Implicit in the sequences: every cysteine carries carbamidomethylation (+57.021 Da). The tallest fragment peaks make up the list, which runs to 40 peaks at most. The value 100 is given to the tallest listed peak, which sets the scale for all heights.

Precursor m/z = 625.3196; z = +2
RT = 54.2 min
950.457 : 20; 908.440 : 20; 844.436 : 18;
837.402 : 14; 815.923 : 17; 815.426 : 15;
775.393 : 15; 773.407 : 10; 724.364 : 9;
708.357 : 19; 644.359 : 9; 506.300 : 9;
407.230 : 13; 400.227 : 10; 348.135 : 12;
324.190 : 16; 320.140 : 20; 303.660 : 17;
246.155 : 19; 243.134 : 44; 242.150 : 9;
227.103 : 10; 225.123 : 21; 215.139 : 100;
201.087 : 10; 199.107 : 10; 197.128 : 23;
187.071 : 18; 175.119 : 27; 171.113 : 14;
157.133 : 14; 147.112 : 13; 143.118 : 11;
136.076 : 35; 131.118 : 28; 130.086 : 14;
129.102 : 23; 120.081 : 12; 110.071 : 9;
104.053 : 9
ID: EIVAESDVM[Oxidation]LK
Chance of being right: 99%
PTMs: oxidation on M9
Chemical formula: C53H92N12O20S
Calculated monoisotopic mass: 1248.6272 Da
Precursor mass error: -2.0 ppm
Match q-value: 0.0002
Protein: Cytosolic 5'-nucleotidase 3A (NT5C3A, Q9H0P0)
Location: 172-182
Neutral mass: 1248.625 Da
Order not fixed by the main ion series: E1-I2, S6-D7, M9-L10
Peak identities:
104.053  imm. M
129.102  y1-H2O
130.086  y1-NH3
147.112  y1
215.139  a2
225.123  b2-H2O
243.134  b2
324.190  b3-H2O
407.230  y3
506.300  y4
644.359  y6-CH4SO
708.357  y6
773.407  y7-CH4SO
837.402  y7
844.436  y8-CH4SO
908.440  y8

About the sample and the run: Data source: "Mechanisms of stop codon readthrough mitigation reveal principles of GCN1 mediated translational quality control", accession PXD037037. Species in the dataset: Caenorhabditis elegans and Homo sapiens. Proteins were digested with trypsin. Data were collected with HCD fragmentation on Q Exactive HF.